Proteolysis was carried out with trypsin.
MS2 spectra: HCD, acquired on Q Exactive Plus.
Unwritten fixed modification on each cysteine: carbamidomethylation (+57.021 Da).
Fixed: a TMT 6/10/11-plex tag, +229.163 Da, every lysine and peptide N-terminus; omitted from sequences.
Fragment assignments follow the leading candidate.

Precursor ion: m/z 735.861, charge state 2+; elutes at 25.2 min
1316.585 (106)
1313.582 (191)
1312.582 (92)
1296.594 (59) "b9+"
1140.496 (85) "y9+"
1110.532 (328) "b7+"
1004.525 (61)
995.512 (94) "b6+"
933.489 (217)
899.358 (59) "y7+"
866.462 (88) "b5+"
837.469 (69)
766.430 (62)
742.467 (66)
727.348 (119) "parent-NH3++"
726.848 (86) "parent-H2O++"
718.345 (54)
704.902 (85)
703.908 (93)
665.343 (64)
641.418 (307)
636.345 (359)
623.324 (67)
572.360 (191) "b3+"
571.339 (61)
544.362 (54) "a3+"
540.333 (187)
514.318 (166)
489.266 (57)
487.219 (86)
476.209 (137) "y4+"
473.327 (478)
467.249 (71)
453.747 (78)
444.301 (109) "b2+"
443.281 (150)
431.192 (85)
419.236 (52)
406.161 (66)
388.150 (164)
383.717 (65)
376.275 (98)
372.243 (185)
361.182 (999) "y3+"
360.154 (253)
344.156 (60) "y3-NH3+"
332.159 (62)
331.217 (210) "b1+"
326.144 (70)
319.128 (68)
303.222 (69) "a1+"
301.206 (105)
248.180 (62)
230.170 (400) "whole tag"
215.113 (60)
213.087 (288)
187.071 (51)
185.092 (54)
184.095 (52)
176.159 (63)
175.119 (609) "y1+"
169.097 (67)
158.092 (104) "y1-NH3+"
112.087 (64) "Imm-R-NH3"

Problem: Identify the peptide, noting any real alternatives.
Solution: {"TLQYMEDGER": "secure, 99%"}

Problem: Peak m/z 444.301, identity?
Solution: m/z 444.301 corresponds to b2+, i.e. the first 2 residues (TL), charge 1+.

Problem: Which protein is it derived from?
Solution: histidine kinase (E8L03_15825, A0ABX6NI29), residues 294 to 303 (other genes whose proteins hold it: 1).

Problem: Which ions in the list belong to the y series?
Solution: y1, y3, y4, y7 and y9.

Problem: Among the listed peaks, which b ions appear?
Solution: b1, b2, b3, b5, b6, b7 and b9.